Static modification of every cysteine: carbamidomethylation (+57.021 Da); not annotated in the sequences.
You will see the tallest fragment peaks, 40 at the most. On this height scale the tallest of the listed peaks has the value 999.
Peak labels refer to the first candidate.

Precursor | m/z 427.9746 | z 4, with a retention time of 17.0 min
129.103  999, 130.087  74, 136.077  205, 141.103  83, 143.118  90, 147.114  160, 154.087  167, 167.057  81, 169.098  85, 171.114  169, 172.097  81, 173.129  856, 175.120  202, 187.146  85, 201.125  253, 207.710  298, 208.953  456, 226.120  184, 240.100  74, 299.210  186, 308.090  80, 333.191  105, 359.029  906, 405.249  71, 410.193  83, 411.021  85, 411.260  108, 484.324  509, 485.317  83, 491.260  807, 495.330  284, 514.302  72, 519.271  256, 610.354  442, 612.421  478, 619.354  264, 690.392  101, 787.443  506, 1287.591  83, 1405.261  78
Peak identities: Y immonium 136.077, y1 175.120, y3 333.191, y5 491.260, b5 519.271, y6 619.354, y7 690.392, y8 787.443
Best hit: ARYGATSTNPAKSASAR
Certainty: 90%
Runners-up: none in contention
Mods: none
Theoretical neutral mass: 1707.8652 Da
Precursor error: +2.4 ppm
Matched intensity: 24%
Bond coverage: 7 of 16
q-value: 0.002
Precursor neutral mass: 1707.869 Da
Residues the ladder does not order: A1-A5, T6-N9, S13-A14, S15-A16

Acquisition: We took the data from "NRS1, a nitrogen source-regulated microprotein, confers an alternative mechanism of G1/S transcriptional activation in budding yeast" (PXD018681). The origin of the sample is Saccharomyces cerevisiae. Recorded for this sample: strain: S288C (BY4741); material: cells; extract: anti-MYC immunoprecipitate. The protease used was trypsin. The peptides were measured on Q Exactive HF.